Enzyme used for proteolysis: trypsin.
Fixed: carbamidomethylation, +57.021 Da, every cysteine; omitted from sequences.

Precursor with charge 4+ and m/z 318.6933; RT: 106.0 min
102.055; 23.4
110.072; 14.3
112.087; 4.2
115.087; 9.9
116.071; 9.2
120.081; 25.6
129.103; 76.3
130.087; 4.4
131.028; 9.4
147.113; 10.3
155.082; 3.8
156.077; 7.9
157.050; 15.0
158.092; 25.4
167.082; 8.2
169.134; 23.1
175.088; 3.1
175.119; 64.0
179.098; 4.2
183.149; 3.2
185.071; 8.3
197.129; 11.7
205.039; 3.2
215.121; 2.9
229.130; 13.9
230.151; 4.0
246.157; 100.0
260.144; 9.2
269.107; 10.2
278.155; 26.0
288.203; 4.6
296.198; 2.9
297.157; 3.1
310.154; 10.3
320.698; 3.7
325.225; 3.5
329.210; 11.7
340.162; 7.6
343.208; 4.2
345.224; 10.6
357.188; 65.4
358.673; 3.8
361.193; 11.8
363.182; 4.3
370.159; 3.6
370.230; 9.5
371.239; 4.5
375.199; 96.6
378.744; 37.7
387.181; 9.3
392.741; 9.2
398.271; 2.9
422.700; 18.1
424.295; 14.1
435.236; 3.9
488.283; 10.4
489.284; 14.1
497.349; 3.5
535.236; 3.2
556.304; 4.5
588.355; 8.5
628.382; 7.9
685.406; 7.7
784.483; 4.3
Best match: KMTKPVVIEAR
Match confidence: confident
Chemical formula: C56H102N16O15S | Intensity explained: 55% | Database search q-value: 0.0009 | Neutral mass: 1270.744 Da
Fragment annotation:
102.055; 23.4 (imm. E)
110.072; 14.3 (unknown)
112.087; 4.2 (imm. R-NH3)
115.087; 9.9 (unknown)
116.071; 9.2 (unknown)
120.081; 25.6 (unknown)
129.103; 76.3 (unknown)
130.087; 4.4 (unknown)
131.028; 9.4 (unknown)
147.113; 10.3 (unknown)
155.082; 3.8 (unknown)
156.077; 7.9 (unknown)
157.050; 15.0 (unknown)
158.092; 25.4 (y1-NH3)
167.082; 8.2 (unknown)
169.134; 23.1 (PV-CO internal)
175.088; 3.1 (unknown)
175.119; 64.0 (y1)
179.098; 4.2 (y3-H2O 2+)
183.149; 3.2 (unknown)
185.071; 8.3 (unknown)
197.129; 11.7 (PV internal)
205.039; 3.2 (unknown)
215.121; 2.9 (unknown)
229.130; 13.9 (y2-NH3)
230.151; 4.0 (TK internal)
246.157; 100.0 (y2)
260.144; 9.2 (b2)
269.107; 10.2 (unknown)
278.155; 26.0 (unknown)
288.203; 4.6 (unknown)
296.198; 2.9 (PVV internal)
297.157; 3.1 (unknown)
310.154; 10.3 (unknown)
320.698; 3.7 (unknown)
325.225; 3.5 (KPV internal)
329.210; 11.7 (unknown)
340.162; 7.6 (unknown)
343.208; 4.2 (b6 2+)
345.224; 10.6 (unknown)
357.188; 65.4 (y3-H2O)
358.673; 3.8 (unknown)
361.193; 11.8 (b3)
363.182; 4.3 (unknown)
370.159; 3.6 (unknown)
370.230; 9.5 (unknown)
371.239; 4.5 (unknown)
375.199; 96.6 (y3)
378.744; 37.7 (unknown)
387.181; 9.3 (unknown)
392.741; 9.2 (b7 2+)
398.271; 2.9 (unknown)
422.700; 18.1 (unknown)
424.295; 14.1 (KPVV internal)
435.236; 3.9 (unknown)
488.283; 10.4 (y4)
489.284; 14.1 (b4)
497.349; 3.5 (unknown)
535.236; 3.2 (unknown)
556.304; 4.5 (unknown)
588.355; 8.5 (unknown)
628.382; 7.9 (unknown)
685.406; 7.7 (b6)
784.483; 4.3 (b7)